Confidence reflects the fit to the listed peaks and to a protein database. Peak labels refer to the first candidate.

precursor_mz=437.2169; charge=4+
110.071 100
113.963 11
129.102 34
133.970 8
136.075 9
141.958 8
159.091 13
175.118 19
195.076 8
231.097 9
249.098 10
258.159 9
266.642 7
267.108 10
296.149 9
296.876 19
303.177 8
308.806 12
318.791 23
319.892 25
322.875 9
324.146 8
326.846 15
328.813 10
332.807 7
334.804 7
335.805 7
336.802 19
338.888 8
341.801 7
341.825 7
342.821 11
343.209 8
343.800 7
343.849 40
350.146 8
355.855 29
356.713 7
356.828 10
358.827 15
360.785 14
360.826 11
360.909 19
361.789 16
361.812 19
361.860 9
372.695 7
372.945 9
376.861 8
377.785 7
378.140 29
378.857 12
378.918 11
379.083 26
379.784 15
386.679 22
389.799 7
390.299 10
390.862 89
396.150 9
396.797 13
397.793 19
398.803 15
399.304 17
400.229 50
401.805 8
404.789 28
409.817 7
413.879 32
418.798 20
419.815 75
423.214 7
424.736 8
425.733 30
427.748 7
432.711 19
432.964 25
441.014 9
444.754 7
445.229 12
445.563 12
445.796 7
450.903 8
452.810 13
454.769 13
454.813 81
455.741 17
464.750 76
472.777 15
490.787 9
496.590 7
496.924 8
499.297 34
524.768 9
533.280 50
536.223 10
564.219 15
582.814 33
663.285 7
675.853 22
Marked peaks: 110.071: imm(H) | 159.091: imm(W) | 175.118: y1 | 231.097: a2 | 303.177: y2 | 355.855: y9^3 | 356.713: y6^2 | 372.695: y12^4 | 372.945: y12^4 iso1 | 378.140: b3-H2O | 396.150: b3 | 400.229: y7^2 | 423.214: internal HWV | 432.711: precursor-H2O^4 | 432.964: precursor-NH3^4 | 450.903: y11^3 | 455.741: y8-H2O^2 | 464.750: y8^2 | 496.590: y12^3 | 496.924: y12^3 iso1 | 499.297: y4 | 524.768: y9-NH3^2 | 533.280: y9^2 | 564.219: b4-H2O | 582.814: y10^2 | 663.285: b5-H2O | 675.853: y11^2
Match: EEHWVHESGRPVQR (prob. 0.99)
PTMs: none
Formula: C75H112N26O23
Theoretical neutral mass: 1744.8394 Da
Explained intensity: 35%
Backbone bonds with an ion: 10 of 13
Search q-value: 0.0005
Protein: Basement membrane-specific heparan sulfate proteoglycan core protein (HSPG2, P98160)
Residues: 666-679
Protein's organism: Homo sapiens
Residues whose order the peaks leave open: G9-R10, P11-V12

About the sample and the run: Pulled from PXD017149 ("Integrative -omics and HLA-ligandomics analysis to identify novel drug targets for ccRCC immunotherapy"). The sample was obtained from Homo sapiens. Sample details: material: tumor tissue; clinical group: clear cell renal cell carcinoma; extract: HLA class II peptides (Tü39 and L243 immunoprecipitation). Protease digestion: not performed. The instrument was LTQ Orbitrap, and the fragmentation method was HCD.